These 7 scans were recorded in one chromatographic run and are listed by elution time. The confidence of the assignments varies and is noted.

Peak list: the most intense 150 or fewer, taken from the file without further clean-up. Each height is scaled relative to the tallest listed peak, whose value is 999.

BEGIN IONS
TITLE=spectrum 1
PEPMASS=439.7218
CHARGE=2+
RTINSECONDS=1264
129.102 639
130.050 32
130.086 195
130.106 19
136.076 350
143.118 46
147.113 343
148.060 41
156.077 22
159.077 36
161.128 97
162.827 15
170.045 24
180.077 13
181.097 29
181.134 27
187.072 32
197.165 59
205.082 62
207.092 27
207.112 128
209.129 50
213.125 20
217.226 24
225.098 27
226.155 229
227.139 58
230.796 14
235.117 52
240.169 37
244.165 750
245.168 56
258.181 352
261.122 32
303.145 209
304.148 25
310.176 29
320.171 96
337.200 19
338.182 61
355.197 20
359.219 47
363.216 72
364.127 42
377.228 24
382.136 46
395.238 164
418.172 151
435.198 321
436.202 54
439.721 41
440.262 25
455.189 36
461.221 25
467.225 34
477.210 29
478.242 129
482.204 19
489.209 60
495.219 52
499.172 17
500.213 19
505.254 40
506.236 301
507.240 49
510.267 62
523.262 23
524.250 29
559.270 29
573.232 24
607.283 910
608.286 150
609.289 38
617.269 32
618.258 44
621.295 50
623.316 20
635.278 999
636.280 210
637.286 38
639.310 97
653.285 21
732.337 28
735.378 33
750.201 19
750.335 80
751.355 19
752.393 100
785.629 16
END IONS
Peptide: YRDAEPK [uncertain, 60%]; another sequence or form [uncertain, 40%]
Measured neutral mass: 877.429 Da
Explained peaks: 129.102 y1-H2O, 130.086 y1-NH3, 130.106 y1-H2O isotope, 136.076 Y immonium, 147.113 y1, 159.077 DA-CO internal, 187.072 DA internal, 226.155 y2-H2O, 227.139 y2-NH3, 244.165 y2, 245.168 y2 isotope, 303.145 b2-NH3, 304.148 b2-NH3 isotope, 320.171 b2, 355.197 y3-H2O, 418.172 b3-NH3, 435.198 b3, 436.202 b3 isotope, 439.721 parent++, 478.242 a4, 489.209 b4-NH3, 506.236 b4, 507.240 b4 isotope, 559.270 y5, 607.283 a5, 608.286 a5 isotope, 609.289 a5 2nd isotope, 617.269 b5-H2O, 635.278 b5, 636.280 b5 isotope, 637.286 b5 2nd isotope, 732.337 b6

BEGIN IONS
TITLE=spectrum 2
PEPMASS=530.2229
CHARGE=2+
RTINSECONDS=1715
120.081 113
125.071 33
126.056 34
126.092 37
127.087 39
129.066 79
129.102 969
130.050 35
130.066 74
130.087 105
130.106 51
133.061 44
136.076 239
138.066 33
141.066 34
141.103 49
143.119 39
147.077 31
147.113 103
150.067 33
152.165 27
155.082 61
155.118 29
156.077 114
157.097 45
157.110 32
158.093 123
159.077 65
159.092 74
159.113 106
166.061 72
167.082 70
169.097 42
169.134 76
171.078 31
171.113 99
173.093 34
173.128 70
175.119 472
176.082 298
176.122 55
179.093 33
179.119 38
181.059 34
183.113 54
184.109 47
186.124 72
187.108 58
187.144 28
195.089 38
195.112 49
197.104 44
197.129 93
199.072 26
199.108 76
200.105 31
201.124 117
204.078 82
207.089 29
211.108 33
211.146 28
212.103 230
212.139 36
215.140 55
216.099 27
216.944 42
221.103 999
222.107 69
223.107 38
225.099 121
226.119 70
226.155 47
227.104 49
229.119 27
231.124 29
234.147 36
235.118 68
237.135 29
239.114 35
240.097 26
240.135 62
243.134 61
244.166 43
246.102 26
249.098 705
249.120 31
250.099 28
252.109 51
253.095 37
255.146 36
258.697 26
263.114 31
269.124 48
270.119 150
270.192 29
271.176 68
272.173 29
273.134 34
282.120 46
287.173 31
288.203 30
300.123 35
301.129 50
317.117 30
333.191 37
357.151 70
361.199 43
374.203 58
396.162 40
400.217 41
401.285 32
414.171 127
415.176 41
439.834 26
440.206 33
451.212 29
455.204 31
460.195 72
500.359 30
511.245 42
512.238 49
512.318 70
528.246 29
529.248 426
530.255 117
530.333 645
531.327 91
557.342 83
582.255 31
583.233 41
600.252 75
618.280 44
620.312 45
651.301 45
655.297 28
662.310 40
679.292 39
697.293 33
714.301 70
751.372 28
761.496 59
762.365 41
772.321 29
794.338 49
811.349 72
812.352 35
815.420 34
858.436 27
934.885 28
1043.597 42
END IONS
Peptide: no reliable match
Measured neutral mass: 1058.431 Da

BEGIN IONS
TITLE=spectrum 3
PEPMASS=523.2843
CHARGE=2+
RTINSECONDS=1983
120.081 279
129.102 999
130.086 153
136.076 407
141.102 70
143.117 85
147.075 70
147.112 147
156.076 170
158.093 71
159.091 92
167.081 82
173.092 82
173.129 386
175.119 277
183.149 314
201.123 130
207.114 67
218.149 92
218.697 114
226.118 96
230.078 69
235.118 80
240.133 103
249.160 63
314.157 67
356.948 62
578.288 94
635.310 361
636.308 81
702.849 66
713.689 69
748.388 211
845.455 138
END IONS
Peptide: SIPLGSTTNR [probable, 95%]
PTMs: none | Monoisotopic mass: 1044.5564 Da | Precursor error: -2.2 ppm | Measured neutral mass: 1044.554 Da
Explained peaks: 158.093 y1-NH3, 173.129 a2, 175.119 y1, 201.123 b2, 578.288 y5, 635.310 y6, 636.308 y6 isotope, 748.388 y7

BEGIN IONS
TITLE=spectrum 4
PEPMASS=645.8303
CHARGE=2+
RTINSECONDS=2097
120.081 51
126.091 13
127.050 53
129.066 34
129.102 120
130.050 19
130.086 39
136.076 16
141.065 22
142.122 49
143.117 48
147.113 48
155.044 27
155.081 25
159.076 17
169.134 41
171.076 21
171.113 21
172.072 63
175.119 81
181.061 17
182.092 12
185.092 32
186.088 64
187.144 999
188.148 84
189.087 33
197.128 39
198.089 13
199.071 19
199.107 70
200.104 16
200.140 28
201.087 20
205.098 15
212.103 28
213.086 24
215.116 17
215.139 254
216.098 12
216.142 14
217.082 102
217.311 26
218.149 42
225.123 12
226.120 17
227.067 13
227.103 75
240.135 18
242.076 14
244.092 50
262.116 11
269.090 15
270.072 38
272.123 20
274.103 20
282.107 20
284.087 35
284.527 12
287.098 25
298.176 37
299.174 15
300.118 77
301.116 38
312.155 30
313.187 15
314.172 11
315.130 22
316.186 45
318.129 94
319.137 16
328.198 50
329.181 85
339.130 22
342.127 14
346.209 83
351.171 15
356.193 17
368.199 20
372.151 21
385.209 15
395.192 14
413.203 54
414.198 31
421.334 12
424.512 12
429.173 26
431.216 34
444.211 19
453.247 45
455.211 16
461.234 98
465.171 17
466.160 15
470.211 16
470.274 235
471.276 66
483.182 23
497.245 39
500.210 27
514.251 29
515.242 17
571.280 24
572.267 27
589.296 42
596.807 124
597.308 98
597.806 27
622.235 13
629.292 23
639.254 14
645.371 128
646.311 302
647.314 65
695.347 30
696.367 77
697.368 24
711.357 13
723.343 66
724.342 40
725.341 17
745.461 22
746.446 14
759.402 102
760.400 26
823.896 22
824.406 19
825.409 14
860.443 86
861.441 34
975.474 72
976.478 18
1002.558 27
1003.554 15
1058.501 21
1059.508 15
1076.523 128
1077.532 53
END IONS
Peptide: not identified
Measured neutral mass: 1289.646 Da

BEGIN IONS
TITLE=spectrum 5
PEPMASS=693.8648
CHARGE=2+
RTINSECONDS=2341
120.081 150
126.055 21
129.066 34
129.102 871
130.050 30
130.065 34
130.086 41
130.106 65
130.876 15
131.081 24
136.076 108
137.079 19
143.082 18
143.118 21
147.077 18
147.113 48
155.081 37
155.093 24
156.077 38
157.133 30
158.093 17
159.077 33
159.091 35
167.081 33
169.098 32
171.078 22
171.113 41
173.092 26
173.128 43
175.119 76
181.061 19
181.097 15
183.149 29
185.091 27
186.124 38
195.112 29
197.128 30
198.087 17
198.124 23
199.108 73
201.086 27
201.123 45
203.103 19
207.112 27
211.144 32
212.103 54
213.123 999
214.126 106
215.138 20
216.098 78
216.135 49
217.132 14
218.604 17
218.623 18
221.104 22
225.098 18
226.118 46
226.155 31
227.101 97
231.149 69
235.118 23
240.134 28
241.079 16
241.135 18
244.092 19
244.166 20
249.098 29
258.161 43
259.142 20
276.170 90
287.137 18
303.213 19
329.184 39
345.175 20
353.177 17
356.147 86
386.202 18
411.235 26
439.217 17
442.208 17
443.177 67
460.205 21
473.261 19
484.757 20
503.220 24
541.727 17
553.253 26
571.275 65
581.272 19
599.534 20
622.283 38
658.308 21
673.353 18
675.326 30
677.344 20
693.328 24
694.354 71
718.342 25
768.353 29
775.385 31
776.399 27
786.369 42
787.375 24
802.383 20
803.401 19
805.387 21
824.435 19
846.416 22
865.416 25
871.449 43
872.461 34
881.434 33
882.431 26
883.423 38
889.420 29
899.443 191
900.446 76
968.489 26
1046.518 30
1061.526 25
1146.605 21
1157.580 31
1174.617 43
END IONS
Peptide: KFPEESKSQLPP [uncertain, 50%]; another sequence or form [uncertain, 50%]
Measured neutral mass: 1385.715 Da
Explained peaks: 120.081 F immonium, 195.112 y2-H2O, 213.123 y2, 214.126 y2 isotope, 258.161 b2-H2O, 259.142 b2-NH3, 276.170 b2, 329.184 SQL internal, 345.175 ESK internal, 356.147 PEE internal, 443.177 PEES internal, 571.275 PEESK internal, 658.308 PEESKS internal, 718.342 b6, 1061.526 b9, 1157.580 b10-NH3, 1174.617 b10

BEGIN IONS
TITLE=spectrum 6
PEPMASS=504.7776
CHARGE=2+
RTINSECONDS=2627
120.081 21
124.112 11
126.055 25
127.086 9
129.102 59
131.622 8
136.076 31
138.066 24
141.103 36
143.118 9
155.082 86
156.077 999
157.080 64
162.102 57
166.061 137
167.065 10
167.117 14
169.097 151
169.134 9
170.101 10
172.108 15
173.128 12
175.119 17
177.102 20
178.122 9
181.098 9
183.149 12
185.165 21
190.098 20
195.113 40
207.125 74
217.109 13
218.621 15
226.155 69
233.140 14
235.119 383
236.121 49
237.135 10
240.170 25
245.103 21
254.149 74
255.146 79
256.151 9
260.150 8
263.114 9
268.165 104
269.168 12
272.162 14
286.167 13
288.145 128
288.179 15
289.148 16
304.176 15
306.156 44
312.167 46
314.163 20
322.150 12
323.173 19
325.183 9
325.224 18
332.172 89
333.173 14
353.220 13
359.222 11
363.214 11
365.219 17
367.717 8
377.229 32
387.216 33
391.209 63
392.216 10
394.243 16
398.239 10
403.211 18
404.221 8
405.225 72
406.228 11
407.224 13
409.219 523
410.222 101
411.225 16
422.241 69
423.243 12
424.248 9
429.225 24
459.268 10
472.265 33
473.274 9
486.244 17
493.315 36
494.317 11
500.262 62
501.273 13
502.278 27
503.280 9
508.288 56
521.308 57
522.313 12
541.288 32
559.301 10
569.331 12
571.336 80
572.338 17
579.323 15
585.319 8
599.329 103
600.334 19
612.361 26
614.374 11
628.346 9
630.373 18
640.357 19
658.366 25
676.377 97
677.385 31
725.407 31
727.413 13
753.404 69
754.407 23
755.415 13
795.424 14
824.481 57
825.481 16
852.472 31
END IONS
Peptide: no reliable match
Measured neutral mass: 1007.541 Da

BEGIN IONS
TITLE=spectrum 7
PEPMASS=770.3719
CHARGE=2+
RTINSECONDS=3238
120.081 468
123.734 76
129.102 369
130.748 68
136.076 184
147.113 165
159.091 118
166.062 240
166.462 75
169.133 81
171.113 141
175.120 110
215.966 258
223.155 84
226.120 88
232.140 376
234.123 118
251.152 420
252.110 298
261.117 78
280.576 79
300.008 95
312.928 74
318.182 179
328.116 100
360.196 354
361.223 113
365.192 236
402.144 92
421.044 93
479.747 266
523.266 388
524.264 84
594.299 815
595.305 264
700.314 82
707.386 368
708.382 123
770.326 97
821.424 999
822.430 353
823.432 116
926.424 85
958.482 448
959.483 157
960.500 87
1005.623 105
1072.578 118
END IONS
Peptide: not identified
Measured neutral mass: 1538.729 Da

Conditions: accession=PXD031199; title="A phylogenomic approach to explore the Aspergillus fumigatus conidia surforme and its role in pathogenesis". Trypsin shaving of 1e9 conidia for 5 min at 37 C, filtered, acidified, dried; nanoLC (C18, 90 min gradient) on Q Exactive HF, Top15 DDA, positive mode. Experimental condition: material: conidial surface peptides (trypsin shaving); medium: potato dextrose agar. Digestion enzyme: trypsin. Measured on Q Exactive HF.